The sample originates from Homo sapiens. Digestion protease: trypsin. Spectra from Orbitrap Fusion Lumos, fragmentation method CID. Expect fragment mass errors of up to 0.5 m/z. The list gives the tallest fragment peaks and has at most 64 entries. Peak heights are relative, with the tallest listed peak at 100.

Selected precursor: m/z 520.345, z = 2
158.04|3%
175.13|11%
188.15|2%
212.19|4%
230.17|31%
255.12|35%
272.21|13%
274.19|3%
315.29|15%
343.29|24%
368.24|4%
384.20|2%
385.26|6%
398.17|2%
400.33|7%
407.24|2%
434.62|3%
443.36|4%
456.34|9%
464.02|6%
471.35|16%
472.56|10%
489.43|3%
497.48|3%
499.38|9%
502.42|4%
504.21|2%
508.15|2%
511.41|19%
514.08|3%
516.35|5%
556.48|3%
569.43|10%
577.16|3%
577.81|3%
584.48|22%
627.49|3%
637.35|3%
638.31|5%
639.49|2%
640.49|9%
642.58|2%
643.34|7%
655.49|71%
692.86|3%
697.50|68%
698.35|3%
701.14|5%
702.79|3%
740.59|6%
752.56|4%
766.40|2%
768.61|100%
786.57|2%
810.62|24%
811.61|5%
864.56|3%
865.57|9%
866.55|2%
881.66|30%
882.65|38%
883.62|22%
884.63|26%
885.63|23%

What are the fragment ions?
mz,ion
175.13,y1 +R
272.21,y2 +P
385.26,y3 +L
456.34,y4 +A
569.43,y5 +L
640.49,y6 +A
697.50,y7 +G
343.29,b1 +(+229.16)-L
400.33,b2 +G
471.35,b3 +A
584.48,b4 +L
655.49,b5 +A
768.61,b6 +L
865.57,b7 +P
368.24,y3-NH3
315.29,a1
443.36,a3
556.48,a4
627.49,a5
740.59,a6
511.41,precursor-H2O²⁺
698.35,y7 isotope
866.55,b7 isotope

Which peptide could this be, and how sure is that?
(+229.16)-LGALALPR
Confidence: 99%

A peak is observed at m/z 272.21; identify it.
At m/z 272.21: y2, corresponding to the last 2 residues (PR), charge 1+.